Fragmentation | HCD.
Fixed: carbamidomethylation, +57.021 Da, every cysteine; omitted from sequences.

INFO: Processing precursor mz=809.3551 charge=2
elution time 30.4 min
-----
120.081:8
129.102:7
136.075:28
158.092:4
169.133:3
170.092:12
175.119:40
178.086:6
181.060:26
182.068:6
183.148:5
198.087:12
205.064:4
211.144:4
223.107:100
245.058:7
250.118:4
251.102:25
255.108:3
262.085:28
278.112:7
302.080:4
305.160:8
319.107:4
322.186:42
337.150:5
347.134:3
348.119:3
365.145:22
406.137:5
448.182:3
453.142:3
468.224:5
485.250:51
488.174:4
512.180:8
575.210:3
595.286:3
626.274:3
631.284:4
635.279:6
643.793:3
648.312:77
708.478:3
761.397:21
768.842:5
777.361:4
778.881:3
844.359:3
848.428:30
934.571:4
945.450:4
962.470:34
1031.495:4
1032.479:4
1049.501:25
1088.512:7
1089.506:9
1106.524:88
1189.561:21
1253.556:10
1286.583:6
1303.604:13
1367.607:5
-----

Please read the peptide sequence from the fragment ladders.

Precursor (2+) at m/z 809.3551: neutral mass 1616.696 Da.

y series, C-terminal end first, starting from the mass of water plus a proton (19.018):
y1 175.119: +156.101 = R
y2 322.186: +147.067 = F
y3 485.250: +163.064 = Y
y4 648.312: +163.062 = Y
y5 761.397: +113.085 = L/I
y6 848.428: +87.031 = S
y7 962.470: +114.042 = N
y8 1049.501: +87.031 = S
y9 1106.524: +57.023 = G
y10 1253.556: +147.032 = M(+15.99)
y11 1367.607: +114.051 = N
Going from the last y ion to the whole peptide (MH+): 250.10 = a gap (could be S + Y, in either order)

From a start of one proton (1.007), the b ions read from the N-terminal end:
b2 251.102: +250.095 = a gap (could be S + Y, in either order)
b3 365.145: +114.043 = N
b4 512.180: +147.035 = M(+15.99)

The steps fix [250.095]NM(ox)GSNSLYYFR, where a mass stands for residues that they leave open. Read L as L or I.

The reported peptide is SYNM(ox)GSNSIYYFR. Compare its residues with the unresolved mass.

250.095 Da is SY, whose residues add up to 250.095.
The peptide's calculated mass is 1616.693 Da.

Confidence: confident
Labelled peaks:
ion	m/z
y1	175.119
y2	322.186
y3	485.250
y4	648.312
y5	761.397
y6	848.428
y7	962.470
y8	1049.501
y9	1106.524
y10	1253.556
y11	1367.607
b2	251.102
b3	365.145
b4	512.180
y1-NH3	158.092
y2-NH3	305.160
y3-NH3	468.224
y4-NH3	631.284
y7-NH3	945.450
y8-H2O	1031.495
y8-NH3	1032.479
y9-H2O	1088.512
y9-NH3	1089.506
y10-CH4SO	1189.561
y11-CH4SO	1303.604
b3-H2O	347.134
b3-NH3	348.119
b4-CH4SO	448.182
a2	223.107
a3	337.150
M(ox)G internal	205.064
YN-CO internal	250.118
NM(ox) internal	262.085
YN internal	278.112
NM(ox)G internal	319.107
NM(ox)GS internal	406.137
imm F	120.081
imm Y	136.075